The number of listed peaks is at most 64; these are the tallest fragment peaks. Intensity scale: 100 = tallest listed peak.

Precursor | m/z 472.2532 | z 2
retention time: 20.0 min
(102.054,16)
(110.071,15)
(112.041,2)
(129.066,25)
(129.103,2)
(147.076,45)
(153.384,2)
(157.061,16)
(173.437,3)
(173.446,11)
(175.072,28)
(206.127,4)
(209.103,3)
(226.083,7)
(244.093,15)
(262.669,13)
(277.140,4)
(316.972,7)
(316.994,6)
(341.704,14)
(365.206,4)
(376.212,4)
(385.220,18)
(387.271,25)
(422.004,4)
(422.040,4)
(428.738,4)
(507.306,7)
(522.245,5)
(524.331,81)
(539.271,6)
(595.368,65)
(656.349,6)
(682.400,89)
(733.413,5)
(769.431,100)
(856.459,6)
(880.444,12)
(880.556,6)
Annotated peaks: 387.27 y3, 524.33 y4, 262.67 y4^2+, 595.37 y5, 682.40 y6, 341.70 y6^2+, 769.43 y7, 385.22 y7^2+, 856.46 y8, 428.74 y8^2+, 175.07 b2, 507.31 y4-NH3, 376.21 y7-H2O^2+, 157.06 b2-H2O, 244.09 b3-H2O, 147.08 a2, 209.10 internal-AH, 365.21 internal-AHR, 110.07 imm. H
Top hit: SSSSAHRVL
Chance of being right: 99%
PTMs: none
Molecular formula: C38H66N14O14
Mass error: +3.8 ppm
Bonds covered: 6 of 8
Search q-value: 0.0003
Residues whose order the peaks leave open: R7-L9

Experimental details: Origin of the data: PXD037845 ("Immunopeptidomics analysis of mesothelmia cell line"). Sample: Homo sapiens. No protease was used to prepare these peptides. Spectrometer: Orbitrap Fusion.